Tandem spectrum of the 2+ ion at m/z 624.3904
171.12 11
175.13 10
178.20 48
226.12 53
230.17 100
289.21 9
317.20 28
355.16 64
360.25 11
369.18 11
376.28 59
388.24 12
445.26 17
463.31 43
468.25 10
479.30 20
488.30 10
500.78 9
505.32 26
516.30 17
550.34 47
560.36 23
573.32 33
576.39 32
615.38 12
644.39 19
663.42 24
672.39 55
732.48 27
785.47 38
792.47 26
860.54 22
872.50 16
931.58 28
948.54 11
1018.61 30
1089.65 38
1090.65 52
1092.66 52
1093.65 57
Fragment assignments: 376.28 is y1; 463.31 is y2; 576.39 is y3; 732.48 is y5; 860.54 is y7; 931.58 is y8; 317.20 is b1; 388.24 is b2; 445.26 is b3; 516.30 is b4; 573.32 is b5; 672.39 is b6; 785.47 is b7; 872.50 is b8; 289.21 is a1; 360.25 is a2; 488.30 is a4; 644.39 is a6; 615.38 is precursor-H2O²⁺; 230.17 is tag ion
First choice: [TMT6plex]-SAGAGVISK[TMT6plex]
Posterior probability: 0.99
Bonds covered: 8 of 8; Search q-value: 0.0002; Protein match: 60S ribosomal export protein NMD3 (Nmd3, Q99L48); Precursor neutral mass: 1246.766 Da; Residues whose order the peaks leave open: none

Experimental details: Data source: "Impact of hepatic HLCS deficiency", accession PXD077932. Taxonomy: Mus musculus. The peptides result from digestion with trypsin. Data were collected with HCD fragmentation on Orbitrap Fusion Lumos.